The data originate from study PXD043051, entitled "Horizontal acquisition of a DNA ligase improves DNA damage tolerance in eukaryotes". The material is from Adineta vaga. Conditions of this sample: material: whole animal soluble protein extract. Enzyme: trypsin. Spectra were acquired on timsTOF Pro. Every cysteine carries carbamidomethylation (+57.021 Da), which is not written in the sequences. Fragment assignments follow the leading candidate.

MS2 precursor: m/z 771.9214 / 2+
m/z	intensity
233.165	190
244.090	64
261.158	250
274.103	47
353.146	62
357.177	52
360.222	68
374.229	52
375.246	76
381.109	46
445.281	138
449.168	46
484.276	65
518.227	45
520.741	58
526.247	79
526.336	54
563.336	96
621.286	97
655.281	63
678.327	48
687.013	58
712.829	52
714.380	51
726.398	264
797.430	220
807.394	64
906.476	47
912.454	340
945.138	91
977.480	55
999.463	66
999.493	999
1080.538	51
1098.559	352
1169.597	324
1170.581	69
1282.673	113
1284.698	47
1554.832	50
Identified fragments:
| m/z | ion |
|---|---|
| 563.336 | y5 |
| 726.398 | y6 |
| 797.430 | y7 |
| 912.454 | y8 |
| 999.493 | y9 |
| 1098.559 | y10 |
| 1169.597 | y11 |
| 1282.673 | y12 |
| 261.158 | b2 |
| 445.281 | b4 |
| 1080.538 | y10-18 |
| 526.336 | b5-18 |
| 233.165 | a2 |
| 274.103 | internal-SDA |
Best candidate: FLIAVSDAYAIFGR [near certain]
Formula: C74H111N17O19; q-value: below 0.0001; Measured neutral mass: 1541.828 Da; Order taken from the database: F1-L2, A10-R14